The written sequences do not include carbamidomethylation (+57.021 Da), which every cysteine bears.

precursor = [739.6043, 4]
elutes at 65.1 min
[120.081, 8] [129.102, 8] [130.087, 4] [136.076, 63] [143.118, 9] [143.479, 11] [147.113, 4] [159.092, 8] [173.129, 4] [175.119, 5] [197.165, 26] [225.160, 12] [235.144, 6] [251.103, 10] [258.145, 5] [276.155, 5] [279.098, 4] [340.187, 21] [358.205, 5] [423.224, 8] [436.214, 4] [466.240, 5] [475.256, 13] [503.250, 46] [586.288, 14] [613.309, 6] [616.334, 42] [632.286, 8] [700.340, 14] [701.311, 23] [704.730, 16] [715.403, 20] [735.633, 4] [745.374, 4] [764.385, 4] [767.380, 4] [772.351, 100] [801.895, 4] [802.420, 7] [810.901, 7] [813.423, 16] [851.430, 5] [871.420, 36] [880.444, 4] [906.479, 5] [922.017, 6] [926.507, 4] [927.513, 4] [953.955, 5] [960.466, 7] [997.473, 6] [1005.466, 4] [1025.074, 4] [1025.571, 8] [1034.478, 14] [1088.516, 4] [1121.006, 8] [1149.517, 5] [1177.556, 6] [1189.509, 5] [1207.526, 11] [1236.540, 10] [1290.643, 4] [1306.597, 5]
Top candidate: (+26.02)-VVDYLVSCSGALKDSVSDYVADYFEK
Est. probability: 0.90
Could also be: none close
Calculated monoisotopic mass: 2954.3896 Da
Bonds covered: 21 of 25
Protein match: Condensin complex subunit 1 (dpy-28, Q9U2M1)
Location: 109-134
Species: Caenorhabditis elegans
Fragment matches: y1 (147.113) | y2 (276.155) | y3 (423.224) | y4 (586.288) | y5 (701.311) | y6 (772.351) | y7 (871.420) | y7^2 (436.214) | y8 (1034.478) | y9 (1149.517) | y10 (1236.540) | y17^2 (953.955) | y18^2 (997.473) | y20^2 (1121.006) | b2 (225.160) | b3 (340.187) | b4 (503.250) | b5 (616.334) | b6 (715.403) | b11 (1177.556) | b12 (1290.643) | b14^2 (767.380) | b15^2 (810.901) | y1-18 (129.102) | y1-17 (130.087) | y2-18 (258.145) | b10-18 (1088.516) | b15-18^2 (801.895) | b16-18^2 (851.430) | a2 (197.165) | a4 (475.256) | int. DY-28 (251.103) | int. DY (279.098) | immonium F (120.081) | immonium Y (136.076)

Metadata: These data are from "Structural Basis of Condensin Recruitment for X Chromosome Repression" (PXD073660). The origin of the sample is Caenorhabditis elegans. Recorded for this sample: treatment: BS3 cross-linking; dose: 0.5 mM BS3; extract: in-gel trypsin digest of cross-linked bands. The digesting enzyme was trypsin. Instrument | Orbitrap Ascend.